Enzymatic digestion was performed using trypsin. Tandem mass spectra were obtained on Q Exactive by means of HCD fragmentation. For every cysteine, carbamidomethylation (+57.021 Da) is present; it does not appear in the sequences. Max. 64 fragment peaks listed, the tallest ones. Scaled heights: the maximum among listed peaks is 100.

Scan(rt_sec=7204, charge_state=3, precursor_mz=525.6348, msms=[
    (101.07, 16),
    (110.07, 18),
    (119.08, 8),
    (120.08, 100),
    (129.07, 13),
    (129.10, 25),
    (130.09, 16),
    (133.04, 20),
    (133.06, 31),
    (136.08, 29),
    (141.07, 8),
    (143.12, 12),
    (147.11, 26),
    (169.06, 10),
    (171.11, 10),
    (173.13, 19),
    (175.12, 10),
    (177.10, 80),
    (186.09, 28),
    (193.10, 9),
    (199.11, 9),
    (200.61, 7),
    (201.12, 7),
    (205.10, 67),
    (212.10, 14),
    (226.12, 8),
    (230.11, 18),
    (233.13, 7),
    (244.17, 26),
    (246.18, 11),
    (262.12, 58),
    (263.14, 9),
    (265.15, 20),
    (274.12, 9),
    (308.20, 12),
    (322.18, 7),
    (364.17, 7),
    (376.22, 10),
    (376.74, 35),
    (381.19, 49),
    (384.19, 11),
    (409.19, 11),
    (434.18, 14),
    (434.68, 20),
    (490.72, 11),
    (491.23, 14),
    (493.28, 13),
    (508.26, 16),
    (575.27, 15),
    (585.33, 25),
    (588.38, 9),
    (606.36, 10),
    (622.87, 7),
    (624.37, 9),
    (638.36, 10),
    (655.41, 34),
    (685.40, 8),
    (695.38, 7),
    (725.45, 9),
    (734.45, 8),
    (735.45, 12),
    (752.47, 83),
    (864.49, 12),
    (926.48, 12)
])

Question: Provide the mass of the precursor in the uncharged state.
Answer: 1573.883 Da = 3 × (m/z − 1.00728).

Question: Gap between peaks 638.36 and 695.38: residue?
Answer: The peaks are 57.02 apart, matching glycine (G) with residue mass 57.02.

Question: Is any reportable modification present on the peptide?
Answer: No, none to report.

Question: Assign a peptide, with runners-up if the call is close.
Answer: TQTPPLGQPPQLGLK
Confidence: 99%
Alternative assignments: none in contention

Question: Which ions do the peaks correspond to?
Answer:
147.11  y1
655.41  y6
752.47  y7
376.74  y7^2+
622.87  y12^2+
230.11  b2
638.36  b6
695.38  b7
129.10  y1-18
130.09  y1-17
212.10  b2-18
493.28  PPLGQ internal
606.36  PPQLGL internal
101.07  imm Q

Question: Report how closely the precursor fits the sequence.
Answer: The theoretical m/z is 525.6349, which gives an error of -0.1 ppm.

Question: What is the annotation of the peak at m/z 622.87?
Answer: Ion: y12^2+. m/z: 622.87. Corresponds to the last 12 residues (PPLGQPPQLGLK), charge 2+.